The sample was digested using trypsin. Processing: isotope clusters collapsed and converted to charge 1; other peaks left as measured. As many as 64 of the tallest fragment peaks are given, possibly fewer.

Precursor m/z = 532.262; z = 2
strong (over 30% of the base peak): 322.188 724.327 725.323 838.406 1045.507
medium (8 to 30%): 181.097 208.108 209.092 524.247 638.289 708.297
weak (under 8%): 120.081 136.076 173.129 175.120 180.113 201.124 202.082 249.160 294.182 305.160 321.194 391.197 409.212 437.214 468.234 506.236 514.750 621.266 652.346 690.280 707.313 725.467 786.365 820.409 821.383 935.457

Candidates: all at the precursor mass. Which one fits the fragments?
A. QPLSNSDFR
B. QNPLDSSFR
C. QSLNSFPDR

The answer is A, QPLSNSDFR. Counting the matched b and y ions gives 9 for A, 5 for B and 3 for C.

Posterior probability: 99%
Peak identities: y1 at 175.12, y2 at 322.19, y3 at 437.21, y4 at 524.25, y5 at 638.29, y6 at 725.32, y7 at 838.41, y8 at 935.46, y8²⁺ at 468.23, y2-NH3 at 305.16, y4-H2O at 506.24, y5-NH3 at 621.27, y6-H2O at 707.31, y6-NH3 at 708.30, y7-NH3 at 821.38, b2-H2O at 208.11, b2-NH3 at 209.09, b3-H2O at 321.19, b4-NH3 at 409.21, b7-H2O at 724.33, internal LS-CO at 173.13, internal LS at 201.12, internal SN at 202.08, F immonium at 120.08